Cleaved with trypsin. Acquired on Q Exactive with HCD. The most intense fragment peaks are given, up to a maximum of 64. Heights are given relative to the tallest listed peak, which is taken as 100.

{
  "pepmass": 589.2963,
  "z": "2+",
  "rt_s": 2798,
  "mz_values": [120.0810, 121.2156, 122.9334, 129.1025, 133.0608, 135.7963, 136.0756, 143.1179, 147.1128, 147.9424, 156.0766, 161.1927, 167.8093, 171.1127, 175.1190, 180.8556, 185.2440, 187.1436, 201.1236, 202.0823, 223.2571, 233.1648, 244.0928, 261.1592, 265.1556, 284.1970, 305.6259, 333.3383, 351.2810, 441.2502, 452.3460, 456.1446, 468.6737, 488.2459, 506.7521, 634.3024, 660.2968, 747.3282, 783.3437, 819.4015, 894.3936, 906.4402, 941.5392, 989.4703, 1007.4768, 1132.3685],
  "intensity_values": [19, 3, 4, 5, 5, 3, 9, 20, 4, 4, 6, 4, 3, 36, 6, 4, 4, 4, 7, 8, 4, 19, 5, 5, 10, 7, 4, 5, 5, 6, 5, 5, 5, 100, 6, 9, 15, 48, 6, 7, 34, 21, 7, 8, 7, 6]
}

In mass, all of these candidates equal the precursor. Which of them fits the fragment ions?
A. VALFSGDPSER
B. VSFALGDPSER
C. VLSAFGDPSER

A = VALFSGDPSER. The counts of b and y ions that match are 8 for A, 3 for B and 3 for C.

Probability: 99%
Fragment assignments:
| m/z | ion |
|---|---|
| 120.0810 | immonium F |
| 143.1179 | a2+ |
| 171.1127 | b2+ |
| 175.1190 | y1+ |
| 233.1648 | int. LF-CO |
| 261.1592 | int. LF |
| 284.1970 | b3+ |
| 488.2459 | y4+ |
| 660.2968 | y6+ |
| 747.3282 | y7+ |
| 894.3936 | y8+ |
| 989.4703 | y9-H2O+ |
| 1007.4768 | y9+ |